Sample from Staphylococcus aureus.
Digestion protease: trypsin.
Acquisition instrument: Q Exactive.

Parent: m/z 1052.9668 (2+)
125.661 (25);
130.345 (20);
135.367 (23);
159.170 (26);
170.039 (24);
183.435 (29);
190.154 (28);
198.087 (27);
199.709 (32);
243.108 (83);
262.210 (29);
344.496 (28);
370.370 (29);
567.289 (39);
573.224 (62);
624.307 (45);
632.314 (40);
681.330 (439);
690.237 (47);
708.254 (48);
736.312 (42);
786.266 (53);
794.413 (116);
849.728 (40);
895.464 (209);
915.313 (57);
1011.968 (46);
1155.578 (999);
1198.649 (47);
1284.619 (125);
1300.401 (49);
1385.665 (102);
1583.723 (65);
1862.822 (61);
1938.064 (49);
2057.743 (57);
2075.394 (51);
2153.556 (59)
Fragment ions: 243.108 -> b(2), 567.289 -> y(5), 573.224 -> b(5), 624.307 -> y(6), 681.330 -> y(7), 794.413 -> y(8), 895.464 -> y(9), 1155.578 -> y(11), 1284.619 -> y(12), 1385.665 -> y(13), 1583.723 -> y(15)-CH4SO, 1862.822 -> y(17)
Candidate peptides:
1) NQTNDM(+15.99)TEPYTIGGGTYAR - very strong
PTMs: oxidation on M6; Calculated mass: 2103.9167 Da; Intensity explained: 70%; Bonds covered: 10 of 18; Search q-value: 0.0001; From protein: Putative dipeptidase SAV1751 (SAV1751, Q7A2R1)